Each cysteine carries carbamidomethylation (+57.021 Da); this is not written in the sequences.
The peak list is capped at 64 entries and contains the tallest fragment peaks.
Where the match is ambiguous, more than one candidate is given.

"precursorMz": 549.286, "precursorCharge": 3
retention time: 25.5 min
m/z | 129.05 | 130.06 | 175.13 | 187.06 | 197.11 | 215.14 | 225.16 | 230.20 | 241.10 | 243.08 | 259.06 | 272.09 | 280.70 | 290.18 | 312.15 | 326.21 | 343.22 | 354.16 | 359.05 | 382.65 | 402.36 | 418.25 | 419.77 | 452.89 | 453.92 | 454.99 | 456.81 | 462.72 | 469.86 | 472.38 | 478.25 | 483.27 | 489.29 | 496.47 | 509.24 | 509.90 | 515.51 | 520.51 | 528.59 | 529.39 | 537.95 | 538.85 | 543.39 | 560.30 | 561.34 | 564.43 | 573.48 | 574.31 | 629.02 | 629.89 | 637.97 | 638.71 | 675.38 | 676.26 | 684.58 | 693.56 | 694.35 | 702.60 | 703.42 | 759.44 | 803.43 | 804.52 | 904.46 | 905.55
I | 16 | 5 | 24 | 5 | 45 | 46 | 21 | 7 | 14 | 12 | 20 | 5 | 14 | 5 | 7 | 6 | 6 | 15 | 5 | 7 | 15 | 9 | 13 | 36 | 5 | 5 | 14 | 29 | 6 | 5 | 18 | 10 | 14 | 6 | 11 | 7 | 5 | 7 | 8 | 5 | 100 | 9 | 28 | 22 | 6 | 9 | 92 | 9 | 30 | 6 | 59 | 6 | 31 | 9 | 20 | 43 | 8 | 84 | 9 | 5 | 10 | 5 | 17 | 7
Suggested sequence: no reliable match
Neutral mass: 1644.836 Da

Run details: The study covers Rhizobium sp. Leaf68 and Sphingomonas sp. Leaf257. Cell pellets lysed in urea with sonication, reduced, alkylated, trypsin digested, C18 desalted; analysed by nanoUPLC on Orbitrap Fusion Tribrid, 3% ACN/0.1% FA resolubilization. The digest was prepared with trypsin. Acquisition: HCD on Orbitrap Fusion. Fragments were measured at unit resolution, so match them within 0.5 m/z.